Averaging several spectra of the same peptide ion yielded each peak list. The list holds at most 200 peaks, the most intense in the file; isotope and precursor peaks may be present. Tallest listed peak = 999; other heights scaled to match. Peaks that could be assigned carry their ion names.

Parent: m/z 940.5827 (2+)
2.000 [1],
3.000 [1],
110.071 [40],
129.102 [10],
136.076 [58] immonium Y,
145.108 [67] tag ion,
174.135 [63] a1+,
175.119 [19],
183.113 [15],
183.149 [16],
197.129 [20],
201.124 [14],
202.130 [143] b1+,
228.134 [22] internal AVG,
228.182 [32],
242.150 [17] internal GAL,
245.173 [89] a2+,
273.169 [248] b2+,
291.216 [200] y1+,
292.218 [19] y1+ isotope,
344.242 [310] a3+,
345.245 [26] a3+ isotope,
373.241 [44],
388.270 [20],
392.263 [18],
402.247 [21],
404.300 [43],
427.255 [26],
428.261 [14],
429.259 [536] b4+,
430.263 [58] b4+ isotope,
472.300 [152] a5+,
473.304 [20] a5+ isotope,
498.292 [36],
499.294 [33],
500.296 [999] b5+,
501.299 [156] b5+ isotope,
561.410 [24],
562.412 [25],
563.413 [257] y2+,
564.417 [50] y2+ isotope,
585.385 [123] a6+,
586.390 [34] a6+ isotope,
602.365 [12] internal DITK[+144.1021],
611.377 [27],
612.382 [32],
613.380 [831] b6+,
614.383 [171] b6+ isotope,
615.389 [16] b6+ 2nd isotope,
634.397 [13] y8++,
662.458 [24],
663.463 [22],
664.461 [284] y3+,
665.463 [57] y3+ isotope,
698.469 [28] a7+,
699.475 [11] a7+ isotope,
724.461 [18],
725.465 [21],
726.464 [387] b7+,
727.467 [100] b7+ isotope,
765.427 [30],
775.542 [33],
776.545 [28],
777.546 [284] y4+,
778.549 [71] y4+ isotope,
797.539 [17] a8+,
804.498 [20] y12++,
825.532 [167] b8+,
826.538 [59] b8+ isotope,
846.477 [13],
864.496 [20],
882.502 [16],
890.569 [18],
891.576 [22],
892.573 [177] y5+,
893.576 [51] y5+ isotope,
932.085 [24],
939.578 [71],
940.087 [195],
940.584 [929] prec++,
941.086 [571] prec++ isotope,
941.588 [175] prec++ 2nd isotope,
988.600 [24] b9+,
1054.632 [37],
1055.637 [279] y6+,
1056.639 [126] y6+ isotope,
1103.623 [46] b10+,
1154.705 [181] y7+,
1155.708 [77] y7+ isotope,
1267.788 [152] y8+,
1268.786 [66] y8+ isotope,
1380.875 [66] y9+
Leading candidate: [+144.1021]-GAVGALLVYDITK[+144.1021]K[+144.1021]
How sure: 99%
Formula: C79[13C]9H150N19[15N]3O22

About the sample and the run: The specimen is from Plasmodium falciparum. For these spectra the fragmentation method was HCD.